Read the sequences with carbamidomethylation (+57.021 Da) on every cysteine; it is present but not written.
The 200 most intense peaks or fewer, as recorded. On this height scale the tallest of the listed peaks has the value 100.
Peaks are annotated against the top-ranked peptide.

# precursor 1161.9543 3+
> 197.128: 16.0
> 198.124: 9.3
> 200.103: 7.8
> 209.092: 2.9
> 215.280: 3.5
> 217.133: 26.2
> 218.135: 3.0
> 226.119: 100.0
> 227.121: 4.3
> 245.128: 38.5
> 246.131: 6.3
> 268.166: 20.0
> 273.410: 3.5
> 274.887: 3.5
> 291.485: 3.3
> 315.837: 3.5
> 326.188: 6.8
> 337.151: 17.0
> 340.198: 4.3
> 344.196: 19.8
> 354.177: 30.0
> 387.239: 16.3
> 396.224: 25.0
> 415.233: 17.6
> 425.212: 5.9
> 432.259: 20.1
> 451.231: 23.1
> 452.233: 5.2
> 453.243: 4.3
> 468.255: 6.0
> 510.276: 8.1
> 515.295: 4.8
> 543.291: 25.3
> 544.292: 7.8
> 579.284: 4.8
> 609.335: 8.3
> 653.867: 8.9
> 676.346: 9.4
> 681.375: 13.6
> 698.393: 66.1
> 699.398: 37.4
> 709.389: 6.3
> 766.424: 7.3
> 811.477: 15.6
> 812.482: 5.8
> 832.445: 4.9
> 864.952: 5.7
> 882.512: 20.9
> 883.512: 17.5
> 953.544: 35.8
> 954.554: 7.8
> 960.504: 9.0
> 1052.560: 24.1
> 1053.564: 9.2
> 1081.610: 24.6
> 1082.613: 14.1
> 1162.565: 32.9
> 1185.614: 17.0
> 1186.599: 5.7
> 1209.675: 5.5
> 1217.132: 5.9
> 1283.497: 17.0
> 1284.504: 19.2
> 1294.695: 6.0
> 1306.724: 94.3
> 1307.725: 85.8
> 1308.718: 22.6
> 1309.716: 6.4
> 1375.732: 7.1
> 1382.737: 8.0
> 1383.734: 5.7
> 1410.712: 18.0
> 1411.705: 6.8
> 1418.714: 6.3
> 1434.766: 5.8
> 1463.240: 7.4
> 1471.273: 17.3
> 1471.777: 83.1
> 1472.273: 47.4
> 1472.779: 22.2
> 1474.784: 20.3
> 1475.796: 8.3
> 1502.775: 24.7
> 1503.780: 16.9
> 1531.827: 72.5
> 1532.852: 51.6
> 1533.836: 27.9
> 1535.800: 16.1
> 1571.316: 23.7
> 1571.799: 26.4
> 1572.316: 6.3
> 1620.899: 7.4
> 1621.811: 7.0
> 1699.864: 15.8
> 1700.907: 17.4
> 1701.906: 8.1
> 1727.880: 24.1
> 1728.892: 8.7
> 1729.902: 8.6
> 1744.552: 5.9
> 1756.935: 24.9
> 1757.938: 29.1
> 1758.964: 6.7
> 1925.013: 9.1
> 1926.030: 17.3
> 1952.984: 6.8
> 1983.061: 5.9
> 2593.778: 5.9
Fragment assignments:
  197.128 internal PV
  198.124 internal QP-CO
  200.103 internal AQ
  217.133 a2
  218.135 a2 iso1
  226.119 internal QP
  227.121 internal QP iso1
  245.128 b2
  246.131 b2 iso1
  268.166 internal PVA
  326.188 b3-H2O
  344.196 b3
  354.177 internal QPQ
  387.239 a4
  396.224 internal PVAQ
  415.233 b4
  425.212 internal AQPQ
  451.231 internal PPQQ
  452.233 internal PPQQ iso1
  453.243 internal PQQV
  510.276 internal PQQR
  515.295 a5
  543.291 b5
  544.292 b5 iso1
  579.284 internal PQQPQ
  609.335 internal PQQAAL
  653.867 y12++
  681.375 y6-NH3
  698.393 y6
  699.398 y6 iso1
  709.389 y13-NH3++
  766.424 y14++
  811.477 y7
  812.482 y7 iso1
  882.512 y8
  883.512 y8 iso1
  953.544 y9
  954.554 y9 iso1
  1052.560 b9
  1053.564 b9 iso1
  1081.610 y10
  1082.613 y10 iso1
  1209.675 y11
  1294.695 y23++
  1306.724 y12
  1307.725 y12 iso1
  1308.718 y12 iso2
  1309.716 y12 iso3
  1434.766 y13
  1471.273 y26++
  1474.784 a13
  1475.796 a13 iso1
  1502.775 b13
  1503.780 b13 iso1
  1531.827 y14
  1727.880 b15
  1728.892 b15 iso1
  1729.902 b15 iso2
  1756.935 y16
  1757.938 y16 iso1
  1925.013 a17
  1926.030 a17 iso1
  1952.984 b17
Match: FPVAQPQQRPPQQPQPQPQPQQAALPQQVAR
ID confidence: confident, 99%
Alternatives: none
Formula: C154H243N49O44
Mass error: +3.6 ppm
Cleavages seen: 17 of 30
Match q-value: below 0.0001
Protein: Cell differentiation protein-like protein (LMXM_33_4550, E9B5N2)
Measured neutral mass: 3482.841 Da
Order taken from the database: F1-P2, P6-Q8, P10-Q13, P14-Q15, P16-Q17, P26-R31

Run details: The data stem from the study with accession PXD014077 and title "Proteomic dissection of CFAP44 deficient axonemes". Sample source (organism): Leishmania mexicana MHOM/GT/2001/U1103. Sample conditions: strain: MHOM/GT/2001/U1103 Cas9 T7; material: flagellar skeletons (axonemes) of promastigotes; genotype: parental (Cas9 T7); extract: detergent- and salt-insoluble flagellar skeleton fraction. The peptides result from digestion with trypsin. Spectra from Q Exactive, fragmentation method HCD.